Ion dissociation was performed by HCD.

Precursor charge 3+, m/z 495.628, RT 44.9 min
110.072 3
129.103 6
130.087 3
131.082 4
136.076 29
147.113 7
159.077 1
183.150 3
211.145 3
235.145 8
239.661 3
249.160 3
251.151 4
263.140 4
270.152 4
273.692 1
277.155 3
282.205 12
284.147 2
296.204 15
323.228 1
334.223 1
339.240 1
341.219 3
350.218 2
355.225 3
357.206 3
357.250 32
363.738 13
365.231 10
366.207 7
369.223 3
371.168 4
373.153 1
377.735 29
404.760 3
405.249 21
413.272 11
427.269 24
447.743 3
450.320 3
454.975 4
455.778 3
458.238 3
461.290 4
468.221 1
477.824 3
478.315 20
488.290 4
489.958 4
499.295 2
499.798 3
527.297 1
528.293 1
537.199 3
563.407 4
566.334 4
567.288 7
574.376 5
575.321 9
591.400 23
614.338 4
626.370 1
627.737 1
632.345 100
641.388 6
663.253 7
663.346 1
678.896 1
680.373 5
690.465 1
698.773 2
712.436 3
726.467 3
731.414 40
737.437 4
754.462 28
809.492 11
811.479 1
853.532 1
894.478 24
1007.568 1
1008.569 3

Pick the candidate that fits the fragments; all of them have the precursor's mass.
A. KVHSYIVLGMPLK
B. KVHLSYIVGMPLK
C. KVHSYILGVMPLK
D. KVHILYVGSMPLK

The answer is D.

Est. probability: 0.99
Annotation: y1+ at 147.113 | y3+ at 357.250 | y4+ at 488.290 | y5+ at 575.321 | y6+ at 632.345 | y7+ at 731.414 | y7++ at 366.207 | y8+ at 894.478 | y8++ at 447.743 | y9+ at 1007.568 | y12++ at 678.896 | b3+ at 365.231 | b4+ at 478.315 | b4++ at 239.661 | b5+ at 591.400 | b5++ at 296.204 | b6+ at 754.462 | b6++ at 377.735 | b7+ at 853.532 | b7++ at 427.269 | b8++ at 455.778 | b9++ at 499.295 | y1-H2O+ at 129.103 | y1-NH3+ at 130.087 | y3-H2O+ at 339.240 | y6-H2O+ at 614.338 | y7-H2O++ at 357.206 | b2-NH3+ at 211.145 | b4-NH3+ at 461.290 | b5-NH3+ at 574.376 | b6-NH3+ at 737.437 | b6-NH3++ at 369.223 | a4+ at 450.320 | a5+ at 563.407 | a6+ at 726.467 | parent-NH3+++ at 489.958 | int(YV-CO) at 235.145 | int(LY-CO) at 249.160 | int(HI) at 251.151 | int(YV) at 263.140 | int(LY) at 277.155 | int(VHI) at 350.218 | int(GSMP) at 373.153 | int(HILY) at 527.297 | imm. H at 110.072 | imm. Y at 136.076 | b9++ M+1 at 499.798